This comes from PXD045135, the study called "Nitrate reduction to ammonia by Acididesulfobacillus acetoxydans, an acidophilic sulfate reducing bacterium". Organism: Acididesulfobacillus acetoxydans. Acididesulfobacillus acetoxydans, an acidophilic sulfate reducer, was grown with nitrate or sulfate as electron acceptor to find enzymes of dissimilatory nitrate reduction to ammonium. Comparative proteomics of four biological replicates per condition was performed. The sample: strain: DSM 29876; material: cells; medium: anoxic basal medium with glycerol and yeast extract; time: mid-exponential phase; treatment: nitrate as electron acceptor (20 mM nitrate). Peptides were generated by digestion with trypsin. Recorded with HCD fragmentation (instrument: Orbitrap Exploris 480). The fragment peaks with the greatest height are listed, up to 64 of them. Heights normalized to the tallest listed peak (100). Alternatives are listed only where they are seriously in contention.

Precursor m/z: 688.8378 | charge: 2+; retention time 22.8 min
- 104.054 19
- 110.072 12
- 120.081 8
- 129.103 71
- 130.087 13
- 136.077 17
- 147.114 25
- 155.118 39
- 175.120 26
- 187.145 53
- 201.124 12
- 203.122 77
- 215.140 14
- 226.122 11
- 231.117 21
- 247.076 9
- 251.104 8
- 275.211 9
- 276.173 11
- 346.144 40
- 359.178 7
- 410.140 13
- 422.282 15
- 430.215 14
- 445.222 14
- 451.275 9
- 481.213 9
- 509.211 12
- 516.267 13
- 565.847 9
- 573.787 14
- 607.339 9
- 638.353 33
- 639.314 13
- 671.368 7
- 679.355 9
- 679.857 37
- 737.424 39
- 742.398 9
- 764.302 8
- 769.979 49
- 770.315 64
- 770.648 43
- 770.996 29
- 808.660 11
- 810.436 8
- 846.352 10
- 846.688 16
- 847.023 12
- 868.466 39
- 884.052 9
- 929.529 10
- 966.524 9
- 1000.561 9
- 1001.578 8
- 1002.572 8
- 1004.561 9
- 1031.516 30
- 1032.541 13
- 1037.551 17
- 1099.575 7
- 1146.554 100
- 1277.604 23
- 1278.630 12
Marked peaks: 104.054 [Imm-M]; 120.081 [Imm-F]; 129.103 [y1-H2O]; 130.087 [y1-NH3]; 136.077 [Imm-Y]; 147.114 [y1]; 203.122 [a2]; 231.117 [b2]; 247.076 [internal MD]; 275.211 [y2]; 276.173 [internal FK]; 346.144 [b3]; 410.140 [internal MDY]; 422.282 [y3]; 481.213 [a4]; 509.211 [b4]; 516.267 [y8^2]; 573.787 [y9^2]; 638.353 [y5]; 639.314 [y10^2]; 737.424 [y6]; 868.466 [y7]; 1031.516 [y8]; 1146.554 [y9]; 1277.604 [y10]
Match: VMDYMVSEFKK - firm
Modifications: none | Chemical formula: C62H97N13O18S2 | Monoisotopic mass: 1375.6516 Da | Matched intensity: 50% | Source protein: Chaperone protein DnaK (dnaK, A0A8S0WDN3) | Organism: Acididesulfobacillus acetoxydans | Precursor neutral mass: 1375.661 Da